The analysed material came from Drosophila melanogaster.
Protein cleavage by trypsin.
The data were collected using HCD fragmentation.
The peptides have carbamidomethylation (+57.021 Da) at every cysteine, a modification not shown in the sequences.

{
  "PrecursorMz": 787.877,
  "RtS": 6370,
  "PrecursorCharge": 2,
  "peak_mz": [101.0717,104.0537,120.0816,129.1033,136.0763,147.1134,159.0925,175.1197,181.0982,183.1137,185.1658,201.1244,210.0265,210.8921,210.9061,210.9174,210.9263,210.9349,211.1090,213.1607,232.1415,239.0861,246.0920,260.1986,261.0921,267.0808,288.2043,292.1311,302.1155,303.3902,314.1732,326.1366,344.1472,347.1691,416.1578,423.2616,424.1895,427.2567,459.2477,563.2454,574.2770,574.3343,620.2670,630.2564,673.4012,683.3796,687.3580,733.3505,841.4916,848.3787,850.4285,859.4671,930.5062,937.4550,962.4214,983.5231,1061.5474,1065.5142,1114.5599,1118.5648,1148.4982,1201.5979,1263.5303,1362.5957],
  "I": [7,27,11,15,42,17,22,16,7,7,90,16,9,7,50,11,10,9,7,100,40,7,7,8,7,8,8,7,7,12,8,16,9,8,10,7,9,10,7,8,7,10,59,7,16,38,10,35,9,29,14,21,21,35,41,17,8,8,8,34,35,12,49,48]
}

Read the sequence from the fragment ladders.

Precursor record: m/z 787.877 | charge 2+ | neutral mass 1573.739 Da.

y ions read from the C-terminal end; the starting point is water plus a proton (19.018):
y1 175.1197: +156.1019 = R
y2 232.1415: +57.0218 = G
y3 347.1691: +115.0276 = D
y5 563.2454: +216.0763 = a gap that fits D + T, or E + S (order open)
y6 620.2670: +57.0216 = G
y7 733.3505: +113.0835 = L/I
y8 848.3787: +115.0282 = D
y9 962.4214: +114.0427 = N
y10 1148.4982: +186.0768 = W
y11 1263.5303: +115.0321 = D
y12 1362.5957: +99.0654 = V
MH+ exceeds the last y ion by 212.15, corresponding to a gap that fits L/I + V (order open)

b series, N-terminal residue first, counted from a proton (1.007):
b2 213.1607: +212.1534 = a gap that fits L/I + V (order open)
b4 427.2567: +214.0960 = a gap that fits D + V (order open)

Result: (212.1534 Da)VDWNDLG(216.0763 Da)DGR, incomplete where a mass is shown. I and L are not distinguished.

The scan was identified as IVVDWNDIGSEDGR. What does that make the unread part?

- IV: calculated 212.152, observed 212.1534
- SE: calculated 216.075, observed 216.0763
Peptide mass: 1573.737 Da (calculated).

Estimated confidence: almost certain
Peak identities: y1 (175.1197) | y2 (232.1415) | y3 (347.1691) | y5 (563.2454) | y6 (620.2670) | y7 (733.3505) | y8 (848.3787) | y9 (962.4214) | y10 (1148.4982) | y11 (1263.5303) | y12 (1362.5957) | b2 (213.1607) | b4 (427.2567) | a2 (185.1658) | internal-DW (302.1155) | internal-VVD (314.1732) | internal-DWN (416.1578) | immonium W (159.0925)